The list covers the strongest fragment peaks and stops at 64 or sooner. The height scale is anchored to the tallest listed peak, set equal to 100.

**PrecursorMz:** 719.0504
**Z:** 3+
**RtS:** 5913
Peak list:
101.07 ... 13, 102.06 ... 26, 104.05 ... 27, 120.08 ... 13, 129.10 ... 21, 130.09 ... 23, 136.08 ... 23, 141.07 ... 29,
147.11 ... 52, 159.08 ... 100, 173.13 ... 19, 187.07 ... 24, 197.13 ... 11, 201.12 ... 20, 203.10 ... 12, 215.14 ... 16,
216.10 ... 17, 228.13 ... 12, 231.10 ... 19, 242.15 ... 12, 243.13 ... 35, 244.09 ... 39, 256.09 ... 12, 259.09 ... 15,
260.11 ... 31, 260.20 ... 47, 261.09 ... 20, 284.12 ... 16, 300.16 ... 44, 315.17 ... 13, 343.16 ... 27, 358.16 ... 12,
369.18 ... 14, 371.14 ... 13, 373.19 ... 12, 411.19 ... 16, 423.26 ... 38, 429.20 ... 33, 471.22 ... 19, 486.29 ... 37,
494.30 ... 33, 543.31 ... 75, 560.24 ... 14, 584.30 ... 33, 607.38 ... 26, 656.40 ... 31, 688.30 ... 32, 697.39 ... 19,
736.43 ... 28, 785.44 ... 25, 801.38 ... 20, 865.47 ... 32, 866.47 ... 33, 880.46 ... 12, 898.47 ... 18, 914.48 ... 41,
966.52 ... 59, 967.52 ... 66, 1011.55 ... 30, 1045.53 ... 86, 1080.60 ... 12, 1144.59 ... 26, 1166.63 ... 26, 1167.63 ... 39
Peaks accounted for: y1 +K (147.11), y2 +L (260.20), y4 +PE (486.29), y5 +G (543.31), y6 +L (656.40), y7 +E (785.44), y8 +E (914.48), y9 +M (1045.53), y10 +V (1144.59), b2 +NE (244.09), b3 +V (343.16), b4 +Q (471.22), b5 +I (584.30), b6 +L (697.39), b8 +SN (898.47), b9 +L (1011.55), y1-H2O (129.10), y1-NH3 (130.09), b8-H2O (880.46), a2 (216.10), a3 (315.17), internal GPE (284.12), internal ELG (300.16), internal EELG (429.20), Q immonium (101.07), E immonium (102.06), M immonium (104.05)
Rank 1: NEVQILSNLVMEELGPELK
Reliability: 0.99
Modified residues: none | Calculated monoisotopic mass: 2154.1242 Da | Precursor mass error: +2.4 ppm | Cleavages seen: 15 of 18 | Protein: Protein Niban 2 (NIBAN2, Q96TA1) | Residues: 232-250

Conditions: Material from Homo sapiens was analysed. The sample: material: saliva; clinical group: healthy; fraction: 8. Method used for fragmentation: HCD.